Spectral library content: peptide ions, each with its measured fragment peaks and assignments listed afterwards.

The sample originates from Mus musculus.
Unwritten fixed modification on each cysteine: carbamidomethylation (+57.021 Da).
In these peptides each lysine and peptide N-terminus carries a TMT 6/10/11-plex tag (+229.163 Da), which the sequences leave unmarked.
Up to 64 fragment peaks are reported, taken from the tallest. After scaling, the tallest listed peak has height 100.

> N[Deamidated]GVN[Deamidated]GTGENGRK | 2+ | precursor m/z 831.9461
345.198  100 b1; 230.171  84 cleaved tag; 1047.577  57 y8; 1318.694  43 y11; 376.276  39 y1;
248.181  35; 273.213  30; 616.315  26 b4; 690.318  19; 1030.551  19 y8-NH3;
961.436  19; 524.292  16 y8 2+; 1301.669  15 y11-NH3; 659.851  14 y11 2+; 653.316  13;
703.443  12 y4; 110.072  10; 686.416  10 y4-NH3; 138.055  10; 1508.767  10;
1505.759  9; 1507.765  9; 188.160  8; 823.433  8 precursor-NH3 2+; 299.062  8;
473.329  7; 473.293  7 a3; 572.372  7 y3-NH3; 186.153  7; 402.219  7 b2;
1490.742  6; 1488.738  6; 891.451  5; 355.070  5; 1162.584  5;
567.221  5; 1145.579  5 y9-NH3; 1433.723  5; 943.425  5 b8-NH3; 822.941  5 precursor-H2O 2+;
144.066  5; 173.150  5; 176.160  4; 204.087  4; 186.077  4;
889.509  4 y6; 1029.565  4 y8-H2O; 893.460  4; 240.098  4; 589.399  4 y3;
501.288  4 b3; 960.448  4 b8; 672.306  4; 175.157  4; 1416.699  4;
359.029  4; 890.450  4; 1161.570  4; 152.057  4; 872.484  4 y6-NH3;
515.352  3 y2-NH3; 1283.656  3; 285.010  3; 155.082  3
ID confidence: confident, 99%

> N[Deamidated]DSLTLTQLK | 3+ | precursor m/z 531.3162
376.277  100 y1; 489.361  82 y2; 743.379  68 b5-H2O; 547.258  68 b3; 660.342  61 b4;
761.390  58 b5; 460.225  36 b2; 230.171  34 cleaved tag; 617.420  29 y3; 632.347  28 a4;
700.428  27; 471.314  26; 718.468  23 y4; 600.393  22 y3-NH3; 717.364  16;
585.402  14; 197.129  14 internal LT-H2O; 699.426  13; 769.451  13; 870.499  13;
187.145  13 internal LT-CO; 733.395  13 a5; 787.461  11; 230.114  11 internal TQ; 110.072  10;
584.399  9; 874.474  9 b6; 300.208  8; 248.181  8; 372.193  8;
119.082  7; 320.698  7; 529.247  7 b3-H2O; 215.140  7 internal LT; 957.512  7 b7-H2O;
345.198  7 b1; 860.514  7; 519.263  7 a3; 343.255  6; 381.198  6;
856.464  6 b6-H2O; 888.509  5; 511.265  5; 375.273  5; 642.332  5 b4-H2O;
400.276  5; 298.177  4; 786.458  4; 120.081  4; 173.150  4;
414.738  4; 768.448  4; 599.413  4 y3-H2O; 443.319  4; 846.479  4 a6;
742.377  4; 138.092  4; 657.416  4; 659.338  4; 488.358  4;
195.077  3; 155.118  3; 273.640  3; 487.773  3
ID confidence: confident, 99%